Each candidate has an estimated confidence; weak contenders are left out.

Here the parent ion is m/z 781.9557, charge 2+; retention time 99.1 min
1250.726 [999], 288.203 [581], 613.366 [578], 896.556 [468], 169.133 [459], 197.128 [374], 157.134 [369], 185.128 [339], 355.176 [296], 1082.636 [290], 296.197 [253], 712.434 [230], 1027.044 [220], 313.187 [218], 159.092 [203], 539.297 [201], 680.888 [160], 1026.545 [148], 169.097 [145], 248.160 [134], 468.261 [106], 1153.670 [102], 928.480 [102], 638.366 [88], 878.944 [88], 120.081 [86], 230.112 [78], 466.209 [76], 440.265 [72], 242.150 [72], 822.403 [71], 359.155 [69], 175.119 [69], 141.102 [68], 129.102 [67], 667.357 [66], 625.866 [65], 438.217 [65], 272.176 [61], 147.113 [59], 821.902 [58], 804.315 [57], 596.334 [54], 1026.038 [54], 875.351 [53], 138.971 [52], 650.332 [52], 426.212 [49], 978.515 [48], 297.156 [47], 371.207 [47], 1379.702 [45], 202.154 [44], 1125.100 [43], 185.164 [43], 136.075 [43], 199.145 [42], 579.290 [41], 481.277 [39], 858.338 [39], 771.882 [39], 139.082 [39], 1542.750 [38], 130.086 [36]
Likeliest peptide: ALQPAWIAVPLDLR
How sure: very high
Competing matches: none found
Modifications: none; Error: -0.8 ppm; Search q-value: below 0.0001; Neutral mass: 1561.897 Da; Order not fixed by the main ion series: A1-L2, I7-A8, P10-D12
Peak annotations: [(175.119, "y1"), (288.203, "y2"), (613.366, "y5"), (712.434, "y6"), (896.556, "y8"), (1082.636, "y9"), (1153.670, "y10"), (1250.726, "y11"), (625.866, "y11^2+"), (185.128, "b2"), (313.187, "b3"), (481.277, "b5"), (667.357, "b6"), (596.334, "y5-NH3"), (440.265, "y8-NH3^2+"), (680.888, "y12-H2O^2+"), (650.332, "b6-NH3"), (157.134, "a2"), (141.102, "int PA-CO"), (169.097, "int PA"), (169.133, "int VP-CO"), (197.128, "int VP"), (242.150, "int LQ"), (297.156, "int QPA"), (355.176, "int PAW"), (371.207, "int AWI"), (468.261, "int PAWI"), (539.297, "int PAWIA"), (638.366, "int PAWIAV"), (159.092, "immonium W")]

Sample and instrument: Taxonomy: Paracoccus denitrificans SD1. Conditions of this sample: material: cells. Proteins were proteolysed with trypsin. MS instrument: Orbitrap Exploris 480 | fragmentation: HCD.